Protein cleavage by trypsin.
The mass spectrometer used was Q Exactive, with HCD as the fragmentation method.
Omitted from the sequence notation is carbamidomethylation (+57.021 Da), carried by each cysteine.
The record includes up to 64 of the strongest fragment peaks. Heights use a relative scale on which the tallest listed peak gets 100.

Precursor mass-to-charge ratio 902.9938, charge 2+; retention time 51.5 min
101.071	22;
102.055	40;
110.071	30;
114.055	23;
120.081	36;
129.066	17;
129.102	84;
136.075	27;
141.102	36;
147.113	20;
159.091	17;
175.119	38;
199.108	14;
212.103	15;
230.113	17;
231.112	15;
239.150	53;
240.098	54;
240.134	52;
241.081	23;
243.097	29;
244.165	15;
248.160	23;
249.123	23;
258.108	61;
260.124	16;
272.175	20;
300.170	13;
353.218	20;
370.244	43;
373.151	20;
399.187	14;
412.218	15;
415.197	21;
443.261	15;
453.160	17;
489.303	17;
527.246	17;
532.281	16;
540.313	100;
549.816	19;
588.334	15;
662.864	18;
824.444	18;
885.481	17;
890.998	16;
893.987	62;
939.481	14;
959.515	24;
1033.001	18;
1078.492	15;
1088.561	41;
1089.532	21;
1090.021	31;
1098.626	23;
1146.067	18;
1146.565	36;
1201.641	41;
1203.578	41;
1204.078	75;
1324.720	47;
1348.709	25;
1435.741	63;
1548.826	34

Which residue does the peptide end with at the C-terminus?
Lysine, symbol K.

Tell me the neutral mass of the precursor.
With 1.00728 as the proton mass, (m/z − 1.00728) × 2 = 1803.973 Da.

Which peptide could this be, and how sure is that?
QKISFLENNLEQLTK
How sure: 0.99

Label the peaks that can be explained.
101.071 is a1+ | 102.055 is imm E | 120.081 is imm F | 129.102 is y1-H2O+ | 147.113 is y1+ | 239.150 is b2-H2O+ | 240.134 is b2-NH3+ | 248.160 is y2+ | 353.218 is b3-NH3+ | 370.244 is b3+ | 489.303 is y4+ | 893.987 is precursor-H2O++ | 959.515 is y8+ | 1088.561 is y9+ | 1201.641 is y10+ | 1348.709 is y11+ | 1435.741 is y12+ | 1548.826 is y13+

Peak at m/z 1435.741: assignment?
The ion y12+ gives the peak at m/z 1435.741; it corresponds to the last 12 residues (SFLENNLEQLTK), charge 1+.

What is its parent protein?
Kinesin-1 heavy chain (KIF5B, P33176), residues 830 to 844; number of other genes with the same peptide: 2.